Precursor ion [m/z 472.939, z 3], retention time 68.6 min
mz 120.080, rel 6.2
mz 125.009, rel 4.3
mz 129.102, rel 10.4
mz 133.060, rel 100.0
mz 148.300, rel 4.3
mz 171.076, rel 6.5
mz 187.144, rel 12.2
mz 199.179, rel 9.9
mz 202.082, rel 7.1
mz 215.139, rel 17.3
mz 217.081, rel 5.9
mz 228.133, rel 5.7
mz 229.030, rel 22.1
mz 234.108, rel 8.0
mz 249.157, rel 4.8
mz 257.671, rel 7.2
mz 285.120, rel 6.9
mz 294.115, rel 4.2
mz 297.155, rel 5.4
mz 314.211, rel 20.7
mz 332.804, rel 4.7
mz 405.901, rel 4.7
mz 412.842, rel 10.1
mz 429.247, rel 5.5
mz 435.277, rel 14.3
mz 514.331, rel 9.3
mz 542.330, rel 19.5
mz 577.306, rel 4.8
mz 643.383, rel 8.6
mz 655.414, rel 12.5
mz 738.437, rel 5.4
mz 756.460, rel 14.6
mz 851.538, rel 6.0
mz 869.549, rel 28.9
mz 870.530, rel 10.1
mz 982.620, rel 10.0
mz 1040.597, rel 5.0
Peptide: KKGDILTLLNSTN
Conf.: 0.99
Runners-up: nothing close
Mods: none
Calculated mass: 1415.7984 Da
Matched intensity: 65%
Bond coverage: 9 of 12
From protein: Spectrin alpha chain, non-erythrocytic 1 (SPTAN1, Q13813)
Taxon: Homo sapiens
Order not fixed by the main ion series: G3-D4, N10-S11
Peak labels: y1 133.060; b8 869.549; b5 542.330; internal-LT 215.139; b7 756.460; b8 2+ 435.277; b6 655.414; internal-LT-CO 187.144; b2 2+ 129.102; b9 982.620; a5 514.331; y2 234.108; internal-NS 202.082; b8-H2O 851.538; y2-NH3 217.081; internal-LN 228.133; b4 429.247

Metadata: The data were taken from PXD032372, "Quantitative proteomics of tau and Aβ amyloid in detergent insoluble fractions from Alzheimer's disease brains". This sample is of Homo sapiens origin. Conditions of this sample: material: frontal cortex; clinical group: Alzheimer's disease. Proteolysis: Lys-N. Mass spectrometer: Orbitrap Eclipse. Fragmentation method: HCD.